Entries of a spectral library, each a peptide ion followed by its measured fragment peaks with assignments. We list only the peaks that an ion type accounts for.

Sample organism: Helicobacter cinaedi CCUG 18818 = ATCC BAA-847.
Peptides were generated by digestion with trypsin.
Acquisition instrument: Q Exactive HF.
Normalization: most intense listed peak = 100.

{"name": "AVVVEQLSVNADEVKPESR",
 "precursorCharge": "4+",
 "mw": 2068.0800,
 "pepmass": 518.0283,
 "mz_values": [143.118,158.093,159.113,171.113,171.149,186.087,187.108,199.144,201.124,229.118,240.098,258.108,262.151,270.181,301.150,357.176,369.249,430.158,480.241,488.246,498.292,515.761,572.783,616.343,622.320,626.347,665.835,715.415,722.372,844.451,959.479,1030.510,1144.553],
 "intensity_values": [76,8,25,41,36,14,9,21,21,22,15,14,39,28,8,11,14,9,16,100,10,22,53,32,19,9,41,26,10,24,36,21,23],
 "ion": ["a(2)","y(1)-NH3","internal SV-CO","b(2)","internal VV-CO","internal NA","internal SV","internal VV","internal LS","internal VE","internal EQ-H2O","internal EQ","y(2)","b(3)","internal SVN","internal VEQ","b(4)","internal NADE","y(8)++","y(4)","b(5)","y(9)++","y(10)++","y(5)","y(11)++","b(6)","y(12)++","y(6)","y(13)++","y(7)","y(8)","y(9)","y(10)"]}
Probability correct: 99%

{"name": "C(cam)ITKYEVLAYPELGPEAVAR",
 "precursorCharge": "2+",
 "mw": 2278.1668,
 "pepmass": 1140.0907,
 "mz_values": [175.119,230.149,246.128,274.122,375.166,416.262,648.319,666.329,699.383,795.368,812.465,894.439,1007.522,1038.558,1078.557,1201.621,1272.659,1385.742,1484.809,1613.850,1776.919],
 "intensity_values": [11,26,22,19,18,10,10,15,12,14,11,13,8,100,9,54,66,52,25,29,26],
 "ion": ["y(1)","internal TK","a(2)","b(2)","b(3)","y(4)","b(5)-H2O","b(5)","y(7)","b(6)","y(8)","b(7)","b(8)","y(10)","b(9)","y(11)","y(12)","y(13)","y(14)","y(15)","y(16)"]}
Probability correct: 99%

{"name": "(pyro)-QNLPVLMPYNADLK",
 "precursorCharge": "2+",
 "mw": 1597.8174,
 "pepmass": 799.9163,
 "mz_values": [129.102,136.076,147.113,169.133,197.128,233.128,260.198,261.123,301.112,310.212,311.172,339.167,375.166,375.224,408.224,436.219,441.252,446.203,446.263,507.293,535.287,560.305,561.228,648.377,674.315,723.361,802.405,803.400,820.419,951.458,1064.539,1163.614,1260.657],
 "intensity_values": [8,5,5,100,33,7,11,5,4,31,7,15,14,6,12,27,5,9,6,35,43,13,32,7,6,6,5,7,99,36,28,5,4],
 "ion": ["y(1)-H2O","imm(Y)","y(1)","internal PV-CO","internal PV","internal PY-CO","y(2)","internal PY","internal NAD","internal LPV","a(3)","b(3)","internal PYN","y(3)","a(4)","b(4)","internal PVLM","internal PYNA","y(4)","a(5)","b(5)","y(5)","internal PYNAD","b(6)","internal PYNADL","y(6)","y(7)-H2O","y(7)-NH3","y(7)","y(8)","y(9)","y(10)","y(11)"]}
Probability correct: 99%

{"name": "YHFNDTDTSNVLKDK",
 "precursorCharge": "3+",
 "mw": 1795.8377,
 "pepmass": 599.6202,
 "mz_values": [110.072,120.081,129.102,130.086,136.076,147.113,171.077,189.087,202.083,214.119,242.185,262.142,273.134,301.127,390.235,448.197,503.318,562.238,602.386,677.266,716.430,803.463,893.342,1019.543],
 "intensity_values": [38,28,65,15,44,21,10,10,15,10,13,33,27,100,35,30,49,10,22,22,25,31,34,13],
 "ion": ["imm(H)","imm(F)","y(1)-H2O","y(1)-NH3","imm(Y)","y(1)","internal TS-H2O","internal TS","internal SN","internal NV","internal LK","y(2)","a(2)","b(2)","y(3)","b(3)","y(4)","b(4)","y(5)","b(5)","y(6)","y(7)","b(7)","y(9)"]}
Probability correct: 99%

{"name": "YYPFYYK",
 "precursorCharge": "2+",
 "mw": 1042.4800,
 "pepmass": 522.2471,
 "mz_values": [120.081,129.102,130.086,136.076,147.113,217.134,245.129,299.139,310.176,311.139,327.134,359.183,408.191,473.240,543.260,571.253,717.360],
 "intensity_values": [7,13,7,100,13,15,28,44,13,3,3,5,21,16,6,4,22],
 "ion": ["imm(F)","y(1)-H2O","y(1)-NH3","imm(Y)","y(1)","internal PF-CO","internal PF","a(2)","y(2)","internal FY","b(2)","y(5)++","internal YPF","y(3)","a(4)","b(4)","y(5)"]}
Probability correct: 99%

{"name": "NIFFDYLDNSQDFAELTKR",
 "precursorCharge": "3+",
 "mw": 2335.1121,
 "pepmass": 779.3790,
 "mz_values": [120.081,136.076,175.119,200.139,228.134,251.102,263.102,267.149,279.097,295.144,375.202,392.182,404.261,410.171,426.165,517.346,646.394,717.426,768.886,850.418,864.494,979.521,1055.002,1194.613,1308.656,1406.653,1423.680,1536.773],
 "intensity_values": [35,17,11,100,26,8,6,14,9,7,11,6,9,21,9,10,9,12,6,5,17,16,5,12,12,5,18,5],
 "ion": ["imm(F)","imm(Y)","y(1)","a(2)","b(2)","internal DY-CO","internal FD","internal FF-CO","internal DY","internal FF","b(3)","internal DYL","y(3)","internal FFD","internal FDY","y(4)","y(5)","y(6)","y(13)++","y(14)++","y(7)","y(8)","y(17)++","y(10)","y(11)","y(12)-NH3","y(12)","y(13)"]}
Probability correct: 99%